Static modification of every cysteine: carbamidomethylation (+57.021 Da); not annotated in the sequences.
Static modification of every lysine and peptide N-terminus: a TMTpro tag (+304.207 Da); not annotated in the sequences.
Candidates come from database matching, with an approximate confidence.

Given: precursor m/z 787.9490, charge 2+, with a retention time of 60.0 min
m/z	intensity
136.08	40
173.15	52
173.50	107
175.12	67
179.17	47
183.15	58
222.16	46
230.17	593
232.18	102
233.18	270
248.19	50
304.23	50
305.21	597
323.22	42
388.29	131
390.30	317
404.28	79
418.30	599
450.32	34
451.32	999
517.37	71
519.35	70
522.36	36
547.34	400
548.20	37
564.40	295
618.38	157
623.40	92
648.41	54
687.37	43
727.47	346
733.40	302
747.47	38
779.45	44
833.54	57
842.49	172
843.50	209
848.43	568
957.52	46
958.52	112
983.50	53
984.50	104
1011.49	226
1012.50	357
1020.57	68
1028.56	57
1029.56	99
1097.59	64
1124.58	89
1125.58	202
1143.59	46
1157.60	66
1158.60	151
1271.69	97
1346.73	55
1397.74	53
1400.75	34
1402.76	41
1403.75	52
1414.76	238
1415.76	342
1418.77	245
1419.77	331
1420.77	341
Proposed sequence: LEADDYLK
Match probability: 99%
Mods: only the fixed ones | Elemental formula: C59[13C]14H117N11[15N]4O22 | Monoisotopic mass: 1573.8849 Da | Error: -0.9 ppm | Explained intensity: 50% | Bond coverage: 7 of 7 | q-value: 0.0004 | Protein match: Phosphoinositide 3-kinase regulatory subunit 4 (Pik3r4, P0C0R5) | Organism: Rattus norvegicus
Assigned peaks: 136.08 [Y immonium], 305.21 [cleaved tag], 390.30 [a1], 418.30 [b1], 451.32 [y1], 519.35 [a2], 547.34 [b2], 564.40 [y2], 618.38 [b3], 727.47 [y3], 733.40 [b4], 842.49 [y4], 848.43 [b5], 957.52 [y5], 983.50 [a6], 1011.49 [b6], 1028.56 [y6], 1124.58 [b7], 1157.60 [y7]

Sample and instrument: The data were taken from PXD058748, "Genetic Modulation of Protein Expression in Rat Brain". Organism(s): Rattus norvegicus. Sample details: material: whole brain. Proteins were cut into peptides with trypsin. Instrument: Orbitrap Fusion; fragmentation: HCD.